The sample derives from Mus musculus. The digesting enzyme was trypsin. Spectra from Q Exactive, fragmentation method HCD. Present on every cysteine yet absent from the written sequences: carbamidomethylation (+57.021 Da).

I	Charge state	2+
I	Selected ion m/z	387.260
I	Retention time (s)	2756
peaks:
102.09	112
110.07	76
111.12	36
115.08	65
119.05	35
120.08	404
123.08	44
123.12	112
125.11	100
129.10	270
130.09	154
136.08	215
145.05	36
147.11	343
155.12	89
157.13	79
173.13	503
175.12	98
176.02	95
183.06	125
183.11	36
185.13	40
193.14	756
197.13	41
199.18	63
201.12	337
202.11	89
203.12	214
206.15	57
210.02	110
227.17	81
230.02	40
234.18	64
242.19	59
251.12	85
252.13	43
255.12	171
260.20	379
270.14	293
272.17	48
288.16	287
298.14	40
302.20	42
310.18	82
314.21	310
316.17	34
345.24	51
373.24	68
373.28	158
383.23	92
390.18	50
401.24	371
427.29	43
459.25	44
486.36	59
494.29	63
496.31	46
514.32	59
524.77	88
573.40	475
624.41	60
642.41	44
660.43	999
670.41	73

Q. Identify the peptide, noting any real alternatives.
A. LSSLLIK (prob. 0.98)

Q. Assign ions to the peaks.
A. 129.10 y1-18, 130.09 y1-17, 147.11 y1, 173.13 a2, 183.11 b2-18, 199.18 int(LL-28), 201.12 b2, 227.17 int(LL), 242.19 y2-18, 260.20 y2, 270.14 b3-18, 288.16 b3, 314.21 int(SLL), 373.24 a4, 373.28 y3, 383.23 b4-18, 401.24 b4, 427.29 int(SLLI), 486.36 y4, 514.32 b5, 573.40 y5, 642.41 y6-18, 660.43 y6

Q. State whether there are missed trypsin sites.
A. It has none.

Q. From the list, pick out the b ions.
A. b2, b3, b4 and b5.

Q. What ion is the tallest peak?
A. Ion y6 is the peak at m/z 660.43: the last 6 residues (SSLLIK), charge 1+.

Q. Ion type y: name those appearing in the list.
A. y1, y2, y3, y4, y5 and y6.